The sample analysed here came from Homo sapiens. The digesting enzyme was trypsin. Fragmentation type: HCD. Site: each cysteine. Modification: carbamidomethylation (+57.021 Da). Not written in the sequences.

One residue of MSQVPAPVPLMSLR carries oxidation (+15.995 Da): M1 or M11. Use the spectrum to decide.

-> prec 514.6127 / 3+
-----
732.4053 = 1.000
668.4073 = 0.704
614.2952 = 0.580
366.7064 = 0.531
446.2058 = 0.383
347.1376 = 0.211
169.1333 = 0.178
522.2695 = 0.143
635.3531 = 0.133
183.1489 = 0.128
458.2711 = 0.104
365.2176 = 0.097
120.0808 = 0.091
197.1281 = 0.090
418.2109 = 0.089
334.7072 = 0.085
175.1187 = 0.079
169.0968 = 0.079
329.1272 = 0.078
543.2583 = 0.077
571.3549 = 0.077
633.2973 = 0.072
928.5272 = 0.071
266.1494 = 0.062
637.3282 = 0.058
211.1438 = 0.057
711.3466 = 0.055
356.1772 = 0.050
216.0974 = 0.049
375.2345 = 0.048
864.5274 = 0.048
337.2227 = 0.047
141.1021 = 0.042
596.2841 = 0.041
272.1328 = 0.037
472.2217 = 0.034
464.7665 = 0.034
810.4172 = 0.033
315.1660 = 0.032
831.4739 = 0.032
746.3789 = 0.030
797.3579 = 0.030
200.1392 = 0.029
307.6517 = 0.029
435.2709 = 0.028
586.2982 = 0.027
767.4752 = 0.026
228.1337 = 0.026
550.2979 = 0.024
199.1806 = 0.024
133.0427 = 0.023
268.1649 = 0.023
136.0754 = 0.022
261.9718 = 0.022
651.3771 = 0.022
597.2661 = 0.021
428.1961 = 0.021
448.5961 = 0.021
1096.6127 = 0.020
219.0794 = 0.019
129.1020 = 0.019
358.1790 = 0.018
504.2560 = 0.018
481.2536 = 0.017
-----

Evidence: y(6)^2 at 366.7064, b(6) at 614.2952 and y(6) at 732.4053. Fits M11. Does not fit M1. site: M11 | peptide: MSQVPAPVPLM(ox)SLR.

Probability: 99%
Interpreted peaks:
732.4053 y(6)
668.4073 y(6)-CH4SO
614.2952 b(6)
366.7064 y(6)^2
446.2058 b(4)
347.1376 b(3)
169.1333 internal-VP-CO
522.2695 y(4)
635.3531 y(5)
183.1489 internal-PL-CO
458.2711 y(4)-CH4SO
365.2176 internal-VPAP
197.1281 internal-VP
418.2109 a(4)
334.7072 y(6)-CH4SO^2
175.1187 y(1)
169.0968 internal-PA
329.1272 b(3)-H2O
543.2583 b(5)
571.3549 y(5)-CH4SO
928.5272 y(8)
266.1494 internal-PAP
211.1438 internal-PL
711.3466 b(7)
216.0974 internal-SQ
375.2345 y(3)
864.5274 y(8)-CH4SO
141.1021 internal-PA-CO
596.2841 b(6)-H2O
464.7665 y(8)^2
810.4172 b(8)
315.1660 internal-SQV
831.4739 y(7)
200.1392 internal-QV-CO
586.2982 a(6)
767.4752 y(7)-CH4SO
228.1337 internal-QV
268.1649 internal-VPA
597.2661 b(6)-NH3
428.1961 b(4)-H2O
1096.6127 y(10)
219.0794 b(2)
358.1790 internal-PLM(ox)
504.2560 y(4)-H2O